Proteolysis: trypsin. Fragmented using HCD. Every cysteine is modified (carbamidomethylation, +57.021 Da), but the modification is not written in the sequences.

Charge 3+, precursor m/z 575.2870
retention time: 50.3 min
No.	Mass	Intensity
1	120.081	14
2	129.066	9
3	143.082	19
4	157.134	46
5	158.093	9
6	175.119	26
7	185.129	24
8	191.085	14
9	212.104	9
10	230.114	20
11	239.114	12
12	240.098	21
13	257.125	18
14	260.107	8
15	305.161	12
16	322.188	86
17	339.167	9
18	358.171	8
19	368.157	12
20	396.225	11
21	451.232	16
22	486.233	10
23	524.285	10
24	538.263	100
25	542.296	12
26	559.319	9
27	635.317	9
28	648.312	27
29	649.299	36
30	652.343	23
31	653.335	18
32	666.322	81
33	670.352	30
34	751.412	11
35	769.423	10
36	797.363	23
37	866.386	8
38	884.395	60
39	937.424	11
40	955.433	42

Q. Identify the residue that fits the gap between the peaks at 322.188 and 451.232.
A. The residue mass of glutamine (Q) with deamidation is 129.043, which matches the gap of 129.044.

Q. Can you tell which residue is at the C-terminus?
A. Arginine [R].

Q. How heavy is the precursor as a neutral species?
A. The m/z less the proton mass (1.00728), all multiplied by 3, is 1722.839 Da.

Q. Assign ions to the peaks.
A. 175.119 (y1 +R) | 322.188 (y2 +F) | 451.232 (y3 +Q(+0.98)) | 538.263 (y4 +S) | 666.322 (y5 +Q) | 797.363 (y6 +M) | 884.395 (y7 +S) | 955.433 (y8 +A) | 185.129 (b2 +AL) | 542.296 (b5 +TQQ) | 670.352 (b6 +Q) | 769.423 (b7 +V) | 158.093 (y1-NH3) | 305.161 (y2-NH3) | 648.312 (y5-H2O) | 649.299 (y5-NH3) | 866.386 (y7-H2O) | 937.424 (y8-H2O) | 396.225 (b4-H2O) | 524.285 (b5-H2O) | 652.343 (b6-H2O) | 751.412 (b7-H2O) | 157.134 (a2) | 212.104 (int. TQ-H2O) | 230.114 (int. TQ) | 257.125 (int. QQ) | 260.107 (int. MQ) | 358.171 (int. TQQ) | 486.233 (int. TQQQ) | 120.081 (imm F)

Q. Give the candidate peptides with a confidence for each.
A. ALTQQQVASMQSQ(+0.98)FR (99%)